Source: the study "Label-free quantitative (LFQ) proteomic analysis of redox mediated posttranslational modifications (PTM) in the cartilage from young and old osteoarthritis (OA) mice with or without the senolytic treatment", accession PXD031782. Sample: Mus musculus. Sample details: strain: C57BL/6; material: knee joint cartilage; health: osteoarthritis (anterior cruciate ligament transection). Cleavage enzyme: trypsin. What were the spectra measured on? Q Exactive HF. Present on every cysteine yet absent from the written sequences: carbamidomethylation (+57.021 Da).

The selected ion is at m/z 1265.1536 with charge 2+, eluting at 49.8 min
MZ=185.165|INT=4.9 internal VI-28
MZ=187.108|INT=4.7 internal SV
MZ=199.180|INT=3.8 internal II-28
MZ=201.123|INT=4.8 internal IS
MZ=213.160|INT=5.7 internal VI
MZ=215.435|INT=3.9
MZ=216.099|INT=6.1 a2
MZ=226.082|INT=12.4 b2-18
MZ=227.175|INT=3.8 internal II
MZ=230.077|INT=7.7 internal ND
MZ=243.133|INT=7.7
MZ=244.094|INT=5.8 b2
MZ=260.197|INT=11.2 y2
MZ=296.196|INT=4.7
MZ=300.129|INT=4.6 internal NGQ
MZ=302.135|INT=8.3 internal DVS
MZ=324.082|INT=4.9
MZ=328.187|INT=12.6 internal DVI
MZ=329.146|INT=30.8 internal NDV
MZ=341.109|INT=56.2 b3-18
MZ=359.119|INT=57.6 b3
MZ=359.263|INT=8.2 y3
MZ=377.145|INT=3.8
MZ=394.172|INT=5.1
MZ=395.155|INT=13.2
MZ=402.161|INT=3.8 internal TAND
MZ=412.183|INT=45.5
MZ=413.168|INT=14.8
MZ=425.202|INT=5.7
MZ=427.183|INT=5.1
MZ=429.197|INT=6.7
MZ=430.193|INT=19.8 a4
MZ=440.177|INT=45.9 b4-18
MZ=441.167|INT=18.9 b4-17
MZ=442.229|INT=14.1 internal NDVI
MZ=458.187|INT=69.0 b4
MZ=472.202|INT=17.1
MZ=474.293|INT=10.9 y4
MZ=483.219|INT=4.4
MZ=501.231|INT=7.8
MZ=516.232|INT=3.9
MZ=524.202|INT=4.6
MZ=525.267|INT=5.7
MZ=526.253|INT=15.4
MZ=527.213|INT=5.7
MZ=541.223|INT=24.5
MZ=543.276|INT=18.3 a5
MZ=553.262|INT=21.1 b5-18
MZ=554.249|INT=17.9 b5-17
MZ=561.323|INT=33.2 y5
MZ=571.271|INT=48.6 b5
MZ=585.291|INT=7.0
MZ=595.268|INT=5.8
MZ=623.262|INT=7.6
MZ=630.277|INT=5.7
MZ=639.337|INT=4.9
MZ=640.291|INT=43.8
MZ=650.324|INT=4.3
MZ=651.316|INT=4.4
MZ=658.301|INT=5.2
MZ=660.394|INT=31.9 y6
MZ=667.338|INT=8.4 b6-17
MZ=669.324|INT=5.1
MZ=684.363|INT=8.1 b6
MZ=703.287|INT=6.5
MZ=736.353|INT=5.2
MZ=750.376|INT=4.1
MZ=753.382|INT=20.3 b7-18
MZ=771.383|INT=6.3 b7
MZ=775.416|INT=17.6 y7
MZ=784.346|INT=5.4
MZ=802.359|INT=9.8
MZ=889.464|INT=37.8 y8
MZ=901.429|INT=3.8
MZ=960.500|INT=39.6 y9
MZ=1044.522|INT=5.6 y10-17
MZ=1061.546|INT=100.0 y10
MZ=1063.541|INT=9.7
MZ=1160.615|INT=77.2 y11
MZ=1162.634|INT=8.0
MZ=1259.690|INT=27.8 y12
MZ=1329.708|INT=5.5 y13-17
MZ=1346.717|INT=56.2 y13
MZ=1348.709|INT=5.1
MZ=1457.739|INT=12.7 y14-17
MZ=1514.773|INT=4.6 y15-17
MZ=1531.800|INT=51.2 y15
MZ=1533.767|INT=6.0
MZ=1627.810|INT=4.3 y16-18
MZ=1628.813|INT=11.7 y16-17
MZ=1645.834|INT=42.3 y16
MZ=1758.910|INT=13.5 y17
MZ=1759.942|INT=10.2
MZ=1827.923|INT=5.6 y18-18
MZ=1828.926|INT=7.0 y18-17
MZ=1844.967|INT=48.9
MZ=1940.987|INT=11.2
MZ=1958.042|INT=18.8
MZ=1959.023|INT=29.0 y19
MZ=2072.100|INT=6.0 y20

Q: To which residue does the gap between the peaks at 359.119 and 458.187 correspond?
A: Delta = 99.068; match: valine (V) (residue mass 99.068).

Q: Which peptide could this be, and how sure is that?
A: ENDVIISINGQSVVTANDVSDVIK [0.99]

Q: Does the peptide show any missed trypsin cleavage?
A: None were missed.

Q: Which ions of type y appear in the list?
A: y2, y3, y4, y5, y6, y7, y8, y9, y10, y11, y12, y13, y15, y16, y17, y19 and y20.

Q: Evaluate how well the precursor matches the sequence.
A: We calculate m/z 1265.1558, so the error is -1.7 ppm.